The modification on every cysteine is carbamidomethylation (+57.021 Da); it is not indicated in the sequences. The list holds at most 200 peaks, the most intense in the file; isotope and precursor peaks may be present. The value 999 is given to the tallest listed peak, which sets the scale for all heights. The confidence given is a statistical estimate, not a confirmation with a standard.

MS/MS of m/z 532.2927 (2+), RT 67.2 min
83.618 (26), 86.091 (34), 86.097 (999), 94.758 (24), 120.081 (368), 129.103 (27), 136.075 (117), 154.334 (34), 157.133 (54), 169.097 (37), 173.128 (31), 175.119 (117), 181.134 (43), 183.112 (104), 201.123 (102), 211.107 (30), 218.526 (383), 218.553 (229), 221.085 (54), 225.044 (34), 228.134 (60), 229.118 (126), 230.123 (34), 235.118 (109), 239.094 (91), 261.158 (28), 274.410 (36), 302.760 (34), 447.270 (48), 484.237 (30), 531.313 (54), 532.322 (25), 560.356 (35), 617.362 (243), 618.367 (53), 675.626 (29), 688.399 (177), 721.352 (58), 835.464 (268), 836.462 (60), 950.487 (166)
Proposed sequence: IDFASLLER [near certain]
PTMs: none
Formula: C48H78N12O15
Calculated monoisotopic mass: 1062.5710 Da
Bond coverage: 5 of 8
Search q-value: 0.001
Measured neutral mass: 1062.571 Da
Fragment ions: 86.097 Imm-L/I, 120.081 Imm-F, 175.119 y(1), 201.123 a(2), 211.107 b(2)-H2O, 229.118 b(2), 230.123 b(2) isotope, 617.362 y(5), 618.367 y(5) isotope, 688.399 y(6), 835.464 y(7), 836.462 y(7) isotope, 950.487 y(8)

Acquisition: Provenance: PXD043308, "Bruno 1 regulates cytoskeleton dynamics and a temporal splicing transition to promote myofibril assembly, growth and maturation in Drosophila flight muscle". Species: Drosophila melanogaster. Protease for the digest: trypsin. For these measurements the instrument was Q Exactive HF and fragmentation was done by HCD.